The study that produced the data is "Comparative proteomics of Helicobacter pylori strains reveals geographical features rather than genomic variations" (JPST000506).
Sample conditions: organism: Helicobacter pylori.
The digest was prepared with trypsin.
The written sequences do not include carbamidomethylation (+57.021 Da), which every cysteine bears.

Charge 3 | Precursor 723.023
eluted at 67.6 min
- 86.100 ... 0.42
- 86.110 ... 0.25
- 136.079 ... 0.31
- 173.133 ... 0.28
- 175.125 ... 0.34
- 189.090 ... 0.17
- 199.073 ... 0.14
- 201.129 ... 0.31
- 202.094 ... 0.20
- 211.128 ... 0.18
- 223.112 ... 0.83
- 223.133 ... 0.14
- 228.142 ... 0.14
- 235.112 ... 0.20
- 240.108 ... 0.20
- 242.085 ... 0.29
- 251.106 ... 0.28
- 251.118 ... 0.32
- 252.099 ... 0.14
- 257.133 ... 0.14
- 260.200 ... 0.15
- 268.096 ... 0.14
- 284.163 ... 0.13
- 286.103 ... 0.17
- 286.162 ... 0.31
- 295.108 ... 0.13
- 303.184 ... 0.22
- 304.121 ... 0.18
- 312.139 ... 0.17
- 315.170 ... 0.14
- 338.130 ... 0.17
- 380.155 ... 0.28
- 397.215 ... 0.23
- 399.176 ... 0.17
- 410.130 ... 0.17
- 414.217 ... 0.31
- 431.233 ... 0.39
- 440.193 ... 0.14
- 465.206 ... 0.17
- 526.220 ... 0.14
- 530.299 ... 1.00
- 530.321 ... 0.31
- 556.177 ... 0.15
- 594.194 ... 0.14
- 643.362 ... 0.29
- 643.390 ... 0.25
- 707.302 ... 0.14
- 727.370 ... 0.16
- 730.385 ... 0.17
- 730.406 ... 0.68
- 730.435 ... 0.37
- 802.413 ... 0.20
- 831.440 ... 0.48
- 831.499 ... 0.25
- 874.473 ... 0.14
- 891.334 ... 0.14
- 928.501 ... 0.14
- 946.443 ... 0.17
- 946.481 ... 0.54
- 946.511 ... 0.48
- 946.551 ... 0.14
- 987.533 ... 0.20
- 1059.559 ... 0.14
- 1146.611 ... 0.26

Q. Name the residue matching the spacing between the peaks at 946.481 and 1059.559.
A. Between the peaks lies a gap of 113.078, matching leucine or isoleucine (L/I), for which the residue mass is 113.084.

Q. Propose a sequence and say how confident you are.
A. SYVDNQSNLSIDTSIVQQR
Assignment confidence: 99%

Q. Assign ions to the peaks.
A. 175.125 = y1; 189.090 = int. TS; 223.112 = a2; 251.106 = b2; 257.133 = y4-NH3++; 286.162 = y2-NH3; 303.184 = y2; 315.170 = int. SNL; 414.217 = y3-NH3; 431.233 = y3; 465.206 = b4; 530.299 = y4; 643.390 = y5; 707.302 = b6; 730.406 = y6; 831.440 = y7; 891.334 = b8-NH3; 928.501 = y8-H2O; 946.481 = y8; 1059.559 = y9; 1146.611 = y10

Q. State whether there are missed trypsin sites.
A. Zero.

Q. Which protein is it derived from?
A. Ribonuclease J (rnj, P56185, Helicobacter pylori), residues 574 to 592.

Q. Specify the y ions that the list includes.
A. y1, y2, y3, y4, y5, y6, y7, y8, y9 and y10.

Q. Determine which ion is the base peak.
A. The m/z 530.299 peak is y4, meaning the last 4 residues (VQQR), charge 1+.